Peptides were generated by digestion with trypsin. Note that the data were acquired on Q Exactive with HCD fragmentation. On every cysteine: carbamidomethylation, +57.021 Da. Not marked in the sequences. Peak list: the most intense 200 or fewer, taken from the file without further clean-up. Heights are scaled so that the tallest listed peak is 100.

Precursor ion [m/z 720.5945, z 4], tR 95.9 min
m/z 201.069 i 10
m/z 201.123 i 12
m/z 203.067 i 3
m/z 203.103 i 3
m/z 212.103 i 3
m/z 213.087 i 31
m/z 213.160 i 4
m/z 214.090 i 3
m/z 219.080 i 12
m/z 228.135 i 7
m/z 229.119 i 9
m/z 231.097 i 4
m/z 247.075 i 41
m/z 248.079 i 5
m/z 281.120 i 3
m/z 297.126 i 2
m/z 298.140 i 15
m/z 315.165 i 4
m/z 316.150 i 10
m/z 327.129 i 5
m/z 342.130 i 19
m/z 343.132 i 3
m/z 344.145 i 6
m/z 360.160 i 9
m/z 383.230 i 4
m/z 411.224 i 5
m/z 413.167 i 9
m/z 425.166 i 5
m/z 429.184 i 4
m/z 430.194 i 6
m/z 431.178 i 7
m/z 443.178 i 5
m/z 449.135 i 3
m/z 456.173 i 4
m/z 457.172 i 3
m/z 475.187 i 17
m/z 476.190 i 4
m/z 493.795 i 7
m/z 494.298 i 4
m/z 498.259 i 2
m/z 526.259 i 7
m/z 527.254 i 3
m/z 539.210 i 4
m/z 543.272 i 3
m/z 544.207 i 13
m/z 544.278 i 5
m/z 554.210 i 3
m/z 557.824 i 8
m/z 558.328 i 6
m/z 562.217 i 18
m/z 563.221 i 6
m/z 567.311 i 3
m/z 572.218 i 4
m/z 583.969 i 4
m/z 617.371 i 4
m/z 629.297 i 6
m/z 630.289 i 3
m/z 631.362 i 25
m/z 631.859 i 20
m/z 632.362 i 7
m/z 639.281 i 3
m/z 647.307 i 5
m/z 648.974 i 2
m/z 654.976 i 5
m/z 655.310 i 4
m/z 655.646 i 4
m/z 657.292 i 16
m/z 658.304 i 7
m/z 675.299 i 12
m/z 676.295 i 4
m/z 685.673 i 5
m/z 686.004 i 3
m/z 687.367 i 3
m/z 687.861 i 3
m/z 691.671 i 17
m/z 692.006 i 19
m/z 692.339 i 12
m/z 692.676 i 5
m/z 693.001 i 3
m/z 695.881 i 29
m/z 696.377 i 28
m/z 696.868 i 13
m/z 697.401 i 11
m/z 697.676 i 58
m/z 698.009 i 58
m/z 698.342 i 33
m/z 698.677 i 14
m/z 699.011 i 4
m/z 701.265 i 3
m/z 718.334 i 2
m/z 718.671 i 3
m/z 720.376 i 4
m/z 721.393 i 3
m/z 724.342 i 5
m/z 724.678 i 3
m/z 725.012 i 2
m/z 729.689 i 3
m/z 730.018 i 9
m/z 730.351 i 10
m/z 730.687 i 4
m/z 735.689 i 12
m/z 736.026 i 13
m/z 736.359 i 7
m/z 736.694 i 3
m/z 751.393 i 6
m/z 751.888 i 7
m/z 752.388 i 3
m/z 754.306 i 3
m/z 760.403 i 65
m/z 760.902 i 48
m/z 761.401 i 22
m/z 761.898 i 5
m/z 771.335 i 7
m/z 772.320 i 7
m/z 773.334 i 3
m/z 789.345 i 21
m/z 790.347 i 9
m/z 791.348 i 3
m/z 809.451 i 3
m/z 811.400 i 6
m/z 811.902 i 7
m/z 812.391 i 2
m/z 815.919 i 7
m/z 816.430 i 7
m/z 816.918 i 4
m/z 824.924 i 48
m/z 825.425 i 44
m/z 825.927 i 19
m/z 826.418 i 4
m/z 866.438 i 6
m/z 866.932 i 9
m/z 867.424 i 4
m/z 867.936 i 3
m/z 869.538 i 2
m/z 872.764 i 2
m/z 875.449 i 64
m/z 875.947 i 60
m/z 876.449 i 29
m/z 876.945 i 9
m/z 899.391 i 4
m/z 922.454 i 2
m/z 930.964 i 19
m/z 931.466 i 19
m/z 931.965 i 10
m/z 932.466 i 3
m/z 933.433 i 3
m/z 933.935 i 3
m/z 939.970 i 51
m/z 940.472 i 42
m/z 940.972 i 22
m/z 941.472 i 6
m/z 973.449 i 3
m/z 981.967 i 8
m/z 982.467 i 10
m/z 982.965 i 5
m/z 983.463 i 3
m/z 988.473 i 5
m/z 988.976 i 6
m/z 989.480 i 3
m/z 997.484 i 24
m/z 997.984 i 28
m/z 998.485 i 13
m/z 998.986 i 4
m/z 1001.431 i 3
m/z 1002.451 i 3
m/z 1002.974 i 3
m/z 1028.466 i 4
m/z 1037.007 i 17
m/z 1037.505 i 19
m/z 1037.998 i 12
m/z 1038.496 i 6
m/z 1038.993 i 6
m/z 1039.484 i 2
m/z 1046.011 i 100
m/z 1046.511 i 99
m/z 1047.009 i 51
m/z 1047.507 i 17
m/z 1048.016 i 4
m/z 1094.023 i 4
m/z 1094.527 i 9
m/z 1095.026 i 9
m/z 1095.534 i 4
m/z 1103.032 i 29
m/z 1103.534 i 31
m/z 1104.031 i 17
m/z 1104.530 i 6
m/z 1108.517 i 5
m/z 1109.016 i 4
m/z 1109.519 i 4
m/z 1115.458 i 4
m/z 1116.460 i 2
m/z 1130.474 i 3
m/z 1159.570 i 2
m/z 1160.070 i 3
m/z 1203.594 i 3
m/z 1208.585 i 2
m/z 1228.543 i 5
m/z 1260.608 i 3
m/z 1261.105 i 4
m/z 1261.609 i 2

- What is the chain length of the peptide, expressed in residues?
  The peptide has 24 residues.

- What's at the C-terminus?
  Lysine (K)

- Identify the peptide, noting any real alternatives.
  MDLDSINPDETEEEFQNRVNSIRK, 0.99

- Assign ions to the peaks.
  [(617.371, "y5"), (493.795, "y8++ +NRV"), (557.824, "y9++ +Q"), (631.362, "y10++ +F"), (695.881, "y11++ +E"), (760.403, "y12++ +E"), (824.924, "y13++ +E"), (875.449, "y14++ +T"), (583.969, "y14+++"), (939.970, "y15++ +E"), (997.484, "y16++ +D"), (1046.011, "y17++ +P"), (697.676, "y17+++"), (1103.032, "y18++ +N"), (735.689, "y18+++"), (1159.570, "y19++ +I"), (1260.608, "y21++ +DS"), (247.075, "b2 +MD"), (360.160, "b3 +L"), (475.187, "b4 +D"), (562.217, "b5 +S"), (675.299, "b6 +I"), (789.345, "b7 +N"), (1001.431, "b9 +PD"), (1130.474, "b10 +E"), (687.367, "y11-NH3++"), (751.393, "y12-H2O++"), (751.888, "y12-NH3++"), (815.919, "y13-H2O++"), (866.438, "y14-H2O++"), (866.932, "y14-NH3++"), (930.964, "y15-H2O++"), (988.473, "y16-H2O++"), (1037.007, "y17-H2O++"), (1094.023, "y18-H2O++"), (1094.527, "y18-NH3++"), (544.207, "b5-H2O"), (657.292, "b6-H2O"), (771.335, "b7-H2O"), (772.320, "b7-NH3"), (219.080, "a2"), (647.307, "a6"), (201.123, "int(SI)"), (203.067, "int(DS)"), (203.103, "int(ET-CO)"), (212.103, "int(NP)"), (213.087, "int(PD)"), (228.135, "int(IN)"), (229.119, "int(DL)"), (231.097, "int(ET)"), (298.140, "int(LDS-H2O)"), (315.165, "int(SIN)"), (316.150, "int(LDS)"), (327.129, "int(NPD)"), (342.130, "int(PDE)"), (344.145, "int(DLD)"), (430.194, "int(DSIN)"), (431.178, "int(DLDS)"), (443.178, "int(PDET)"), (456.173, "int(NPDE)"), (572.218, "int(PDETE)"), (701.265, "int(PDETEE)"), (214.090, "int(PD) 13C"), (248.079, "b2 13C"), (343.132, "int(PDE) 13C"), (476.190, "b4 13C"), (494.298, "y8++ 13C"), (558.328, "y9++ 13C"), (563.221, "b5 13C"), (631.859, "y10++ 13C"), (632.362, "y10++ 13C2"), (696.377, "y11++ 13C"), (698.009, "y17+++ 13C"), (698.342, "y17+++ 13C2"), (698.677, "y17+++ 13C3"), (736.026, "y18+++ 13C"), (736.359, "y18+++ 13C2"), (736.694, "y18+++ 13C3"), (752.388, "y12-NH3++ 13C"), (760.902, "y12++ 13C"), (761.401, "y12++ 13C2"), (761.898, "y12++ 13C3"), (790.347, "b7 13C"), (791.348, "b7 13C2"), (825.425, "y13++ 13C"), (825.927, "y13++ 13C2"), (875.947, "y14++ 13C"), (876.449, "y14++ 13C2"), (876.945, "y14++ 13C3"), (931.466, "y15-H2O++ 13C"), (931.965, "y15-H2O++ 13C2"), (932.466, "y15-H2O++ 13C3"), (940.472, "y15++ 13C"), (940.972, "y15++ 13C2"), (941.472, "y15++ 13C3"), (988.976, "y16-H2O++ 13C"), (989.480, "y16-H2O++ 13C2"), (997.984, "y16++ 13C"), (998.485, "y16++ 13C2"), (998.986, "y16++ 13C3"), (1037.505, "y17-H2O++ 13C"), (1037.998, "y17-H2O++ 13C2"), (1038.496, "y17-H2O++ 13C3"), (1046.511, "y17++ 13C"), (1047.009, "y17++ 13C2"), (1047.507, "y17++ 13C3"), (1095.026, "y18-NH3++ 13C"), (1095.534, "y18-NH3++ 13C2"), (1103.534, "y18++ 13C"), (1104.031, "y18++ 13C2"), (1104.530, "y18++ 13C3"), (1160.070, "y19++ 13C"), (1261.105, "y21++ 13C"), (1261.609, "y21++ 13C2")]

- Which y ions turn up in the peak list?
  y5, y8, y9, y10, y11, y12, y13, y14, y15, y16, y17, y18, y19 and y21.

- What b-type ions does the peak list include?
  b2, b3, b4, b5, b6, b7, b9 and b10.